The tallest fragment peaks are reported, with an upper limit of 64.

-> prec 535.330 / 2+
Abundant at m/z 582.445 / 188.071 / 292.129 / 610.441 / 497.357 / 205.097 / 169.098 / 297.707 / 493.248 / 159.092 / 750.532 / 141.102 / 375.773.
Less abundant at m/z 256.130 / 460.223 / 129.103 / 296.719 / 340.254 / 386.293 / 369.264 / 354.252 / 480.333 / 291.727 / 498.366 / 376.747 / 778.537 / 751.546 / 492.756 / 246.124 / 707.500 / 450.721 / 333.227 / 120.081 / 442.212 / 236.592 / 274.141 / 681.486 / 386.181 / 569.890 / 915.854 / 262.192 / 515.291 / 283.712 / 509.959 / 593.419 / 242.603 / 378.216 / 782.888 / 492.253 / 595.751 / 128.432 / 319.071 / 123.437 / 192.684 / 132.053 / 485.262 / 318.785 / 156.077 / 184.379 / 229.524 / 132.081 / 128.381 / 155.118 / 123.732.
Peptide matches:
- RVLKIPASW (prob. 99%)
Modified residues: none
Chemical formula: C51H84N14O11
Intensity explained: 45%
Cleavages seen: 6 of 8
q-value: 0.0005
Source protein: Tripeptidyl-peptidase 2 (TPP2, P29144)
Residues: 95-103
Order not fixed by the main ion series: R1-L3
Marked peaks:
159.09  immonium W
205.10  y1
256.13  internal PAS
292.13  y2
296.72  b5-H2O^2
354.25  b6^2
369.26  b3
442.21  y4-H2O
460.22  y4
480.33  b4-NH3
497.36  b4
582.45  a5
593.42  b5-NH3
610.44  b5
707.50  b6
778.54  b7

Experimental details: The sample derives from Homo sapiens. Experimental condition: material: peripheral blood mononuclear cells; clinical group: acute myeloid leukemia; extract: HLA-bound peptides (immunoprecipitation). No protease was added before measurement. Fragmentation was carried out by HCD.